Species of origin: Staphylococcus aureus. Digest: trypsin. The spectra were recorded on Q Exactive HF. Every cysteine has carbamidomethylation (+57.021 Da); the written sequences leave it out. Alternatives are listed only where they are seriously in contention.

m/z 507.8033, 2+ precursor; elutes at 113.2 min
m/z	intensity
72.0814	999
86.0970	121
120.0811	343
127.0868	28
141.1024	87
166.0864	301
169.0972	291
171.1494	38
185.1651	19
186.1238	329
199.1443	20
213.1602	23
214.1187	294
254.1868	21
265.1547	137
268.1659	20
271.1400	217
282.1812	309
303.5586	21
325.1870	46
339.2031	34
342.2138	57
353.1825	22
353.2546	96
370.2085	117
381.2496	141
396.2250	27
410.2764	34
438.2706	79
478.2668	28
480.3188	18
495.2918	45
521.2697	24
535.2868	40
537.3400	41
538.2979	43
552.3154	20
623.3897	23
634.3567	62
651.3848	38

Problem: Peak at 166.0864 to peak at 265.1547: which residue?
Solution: Subtraction gives 99.0683, which matches the residue mass of valine (V) (99.0684).

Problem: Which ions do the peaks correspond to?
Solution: 166.0864 [y1]; 265.1547 [y2]; 214.1187 [b2]; 271.1400 [b3]; 370.2085 [b4]; 538.2979 [b6]; 651.3848 [b7]; 353.1825 [b4-NH3]; 521.2697 [b6-NH3]; 634.3567 [b7-NH3]; 186.1238 [a2]; 342.2138 [a4]; 623.3897 [a7]; 141.1024 [int PA-CO]; 169.0972 [int PA]; 171.1494 [int VV-CO]; 185.1651 [int LV-CO]; 199.1443 [int VV]; 213.1602 [int LV]; 268.1659 [int VPA]; 282.1812 [int PAL]; 325.1870 [int GVPA]; 381.2496 [int VPAL]; 480.3188 [int PALVV]; 72.0814 [immonium V]; 86.0970 [immonium L/I]; 120.0811 [immonium F]

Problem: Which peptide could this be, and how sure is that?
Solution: NVGVPALVVF
How sure: confident

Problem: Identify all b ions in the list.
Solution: b2, b3, b4, b6 and b7.

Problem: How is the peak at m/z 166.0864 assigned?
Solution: That's y1 at m/z 166.0864, in other words the last residue (F), charge 1+.

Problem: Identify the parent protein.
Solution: Elongation factor Tu (tuf, P64028), residues 125 to 134.